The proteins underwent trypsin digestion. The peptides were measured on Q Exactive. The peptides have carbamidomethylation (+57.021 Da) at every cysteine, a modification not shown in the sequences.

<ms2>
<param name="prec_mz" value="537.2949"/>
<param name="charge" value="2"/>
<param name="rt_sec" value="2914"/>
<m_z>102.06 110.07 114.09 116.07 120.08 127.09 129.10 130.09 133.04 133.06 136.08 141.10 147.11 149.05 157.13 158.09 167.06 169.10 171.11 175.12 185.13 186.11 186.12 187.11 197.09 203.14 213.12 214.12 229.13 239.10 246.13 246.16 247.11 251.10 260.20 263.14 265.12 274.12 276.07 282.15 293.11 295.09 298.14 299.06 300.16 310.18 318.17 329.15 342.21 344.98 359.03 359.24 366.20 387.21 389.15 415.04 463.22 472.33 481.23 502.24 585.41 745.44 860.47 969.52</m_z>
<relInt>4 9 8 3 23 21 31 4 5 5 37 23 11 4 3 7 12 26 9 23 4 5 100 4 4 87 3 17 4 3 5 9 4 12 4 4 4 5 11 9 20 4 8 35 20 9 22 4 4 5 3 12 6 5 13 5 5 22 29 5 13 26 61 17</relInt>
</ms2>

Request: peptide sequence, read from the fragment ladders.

In neutral form, the 2+ precursor at m/z 537.2949 has a mass of 1072.575 Da.

The y series is read from the C-terminus and starts from water plus a proton (19.018):
y1 175.12: +156.10 = R
y2 246.16: +71.04 = A
y3 359.24: +113.08 = L/I
y4 472.33: +113.09 = L/I
y5 585.41: +113.08 = L/I
y6 745.44: +160.03 = C(+57.02)
y7 860.47: +115.03 = D
The whole peptide (MH+) lies 213.11 above the last y ion, matching maybe G + R, or N + V; order not shown

Here is the b series, read from the N-terminus and starting from a proton (1.007):
b2 214.12: +213.11 = maybe G + R, or N + V; order not shown
b3 329.15: +115.03 = D

Reading, N- to C-terminus: {213.11}DCLLLAR (unresolved stretches are given as masses). I and L are not distinguished.

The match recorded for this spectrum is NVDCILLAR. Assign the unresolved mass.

213.11 Da is NV, whose residues add up to 213.111.
Total: 1072.570 Da calculated, 1072.575 Da from the precursor.

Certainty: very strong, 99%
Annotation: 186.12 is a2; 860.47 is y7; 745.44 is y6; 175.12 is y1; 472.33 is y4; 214.12 is b2; 585.41 is y5; 389.15 is int DCI; 359.24 is y3; 246.16 is y2; 158.09 is y1-NH3; 502.24 is int DCIL; 133.04 is immonium C(cam); 387.21 is int CIL; 342.21 is y3-NH3; 229.13 is y2-NH3; 197.09 is b2-NH3; 329.15 is b3